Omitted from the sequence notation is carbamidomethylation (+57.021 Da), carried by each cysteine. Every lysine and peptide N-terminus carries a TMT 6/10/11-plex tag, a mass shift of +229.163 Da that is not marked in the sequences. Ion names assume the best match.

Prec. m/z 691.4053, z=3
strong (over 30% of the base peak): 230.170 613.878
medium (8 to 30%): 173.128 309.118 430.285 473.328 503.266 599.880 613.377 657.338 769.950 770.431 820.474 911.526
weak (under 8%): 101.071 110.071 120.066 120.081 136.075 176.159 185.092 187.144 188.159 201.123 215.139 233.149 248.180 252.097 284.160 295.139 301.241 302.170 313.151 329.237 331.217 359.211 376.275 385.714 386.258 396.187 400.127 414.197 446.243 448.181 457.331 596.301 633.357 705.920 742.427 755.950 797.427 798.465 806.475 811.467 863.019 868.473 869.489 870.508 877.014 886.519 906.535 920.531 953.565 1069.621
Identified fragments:
101.071 immonium Q
120.066 y1+
173.128 internal LS-CO
185.092 internal PS
201.123 internal LS
215.139 y2-H2O+
230.170 intact tag
233.149 y2+
295.139 internal PSQ-H2O
302.170 y3-H2O+
313.151 internal PSQ
331.217 a1+
359.211 b1+
414.197 internal PSQT
446.243 b2+
457.331 internal VK
503.266 b3+
613.878 b8++
657.338 b5+
705.920 b10++
769.950 b11++
811.467 b12-H2O++
820.474 b12++
869.489 b7+
877.014 b13++
911.526 b14-H2O++
920.531 b14++
Putative peptide: ESGPGLVKPSQTLSLT
Confidence: secure
PTMs: only the fixed ones
Monoisotopic mass: 2071.1931 Da
Mass error: +0.5 ppm
Residues whose order the peaks leave open: P4-G5, L6-V7, P9-S10

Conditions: The sample was sourced from Equus caballus. Sample details: material: saliva; mixed conditions: acute abdominal disease and healthy horses with pooled internal standard. Proteolytic enzyme: trypsin. The instrument used was Q Exactive Plus.